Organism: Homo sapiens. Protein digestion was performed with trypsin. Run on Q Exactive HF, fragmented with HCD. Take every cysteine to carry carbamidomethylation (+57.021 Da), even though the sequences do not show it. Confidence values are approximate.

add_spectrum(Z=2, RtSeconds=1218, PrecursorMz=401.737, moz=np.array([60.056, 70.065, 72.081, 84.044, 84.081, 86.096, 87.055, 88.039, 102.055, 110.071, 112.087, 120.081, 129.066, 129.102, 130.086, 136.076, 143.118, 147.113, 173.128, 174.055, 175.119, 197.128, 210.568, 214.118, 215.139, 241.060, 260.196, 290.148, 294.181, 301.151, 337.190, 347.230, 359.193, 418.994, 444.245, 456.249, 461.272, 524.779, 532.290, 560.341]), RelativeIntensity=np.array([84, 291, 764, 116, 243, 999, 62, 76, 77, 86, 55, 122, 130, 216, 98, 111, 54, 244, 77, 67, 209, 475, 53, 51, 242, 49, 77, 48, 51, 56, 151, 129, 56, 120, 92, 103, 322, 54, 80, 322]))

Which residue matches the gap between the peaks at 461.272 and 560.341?
For a gap of 99.069, the match is valine (V), with residue mass 99.068.

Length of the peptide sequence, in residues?
7 residues.

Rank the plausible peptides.
EIVNSLK
Reliability: near certain
Other possibilities: none

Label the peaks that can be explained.
72.081	imm. V
84.044	imm. E-H2O
84.081	imm. K-NH3
86.096	imm. L/I
87.055	imm. N
102.055	a1
129.102	y1-H2O
130.086	y1-NH3
147.113	y1
214.118	VN internal
215.139	a2
260.196	y2
301.151	VNS internal
347.230	y3
444.245	y4-NH3
456.249	b4
461.272	y4
560.341	y5

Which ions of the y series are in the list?
y1, y2, y3, y4 and y5.

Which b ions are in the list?
b4.

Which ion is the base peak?
The signal at m/z 86.096 is annotated imm. L/I: the immonium ion of leucine or isoleucine.